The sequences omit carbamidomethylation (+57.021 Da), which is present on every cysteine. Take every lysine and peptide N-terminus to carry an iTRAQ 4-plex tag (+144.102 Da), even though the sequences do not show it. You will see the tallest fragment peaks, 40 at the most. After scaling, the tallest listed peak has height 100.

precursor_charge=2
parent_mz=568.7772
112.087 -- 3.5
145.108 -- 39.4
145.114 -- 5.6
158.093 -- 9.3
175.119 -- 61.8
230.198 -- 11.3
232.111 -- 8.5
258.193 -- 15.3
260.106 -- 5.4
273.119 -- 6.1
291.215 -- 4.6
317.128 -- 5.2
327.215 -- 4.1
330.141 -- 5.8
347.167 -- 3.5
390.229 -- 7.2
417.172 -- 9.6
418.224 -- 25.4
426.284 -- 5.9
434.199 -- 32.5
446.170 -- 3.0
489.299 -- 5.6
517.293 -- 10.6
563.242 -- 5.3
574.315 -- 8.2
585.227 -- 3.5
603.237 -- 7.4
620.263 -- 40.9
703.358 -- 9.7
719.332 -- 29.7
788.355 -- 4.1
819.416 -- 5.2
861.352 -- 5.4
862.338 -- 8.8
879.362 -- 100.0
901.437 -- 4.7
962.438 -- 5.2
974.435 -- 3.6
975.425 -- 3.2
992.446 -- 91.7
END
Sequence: ICVGESGDR (prob. 99%)
Modifications: only the fixed ones; Elemental formula: C42[13C]3H77N14[15N]O17S; Theoretical neutral mass: 1135.5414 Da; Error: -1.3 ppm; Explained intensity: 78%; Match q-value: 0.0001; From protein: Large ribosomal subunit protein uL5 (Rpl11, Q9CXW4); Residues: 24-32; Taxon: Mus musculus; Observed mass: 1135.540 Da; Peptide ends: one end was not made by the enzyme; Residues whose order the peaks leave open: G7-D8
Peak assignments: immonium R-NH3 (112.087), intact tag (145.108), y1-NH3 (158.093), y1 (175.119), a1 (230.198), int. CV-CO (232.111), b1 (258.193), int. CV (260.106), y2-NH3 (273.119), int. CVG (317.128), y3-NH3 (330.141), y3 (347.167), a2 (390.229), y4-NH3 (417.172), b2 (418.224), y4 (434.199), int. CVGE (446.170), a3 (489.299), b3 (517.293), y5 (563.242), b4 (574.315), y6-NH3 (603.237), y6 (620.263), b5 (703.358), y7 (719.332), y8-H2O (861.352), y8-NH3 (862.338), y8 (879.362), b8 (962.438)

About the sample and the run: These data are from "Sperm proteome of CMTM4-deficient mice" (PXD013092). Sample species: Mus musculus. Sample conditions: material: sperm; itraq mix: Cmtm4 knockout and wild type. The protease here was trypsin. For these measurements the instrument was Q Exactive.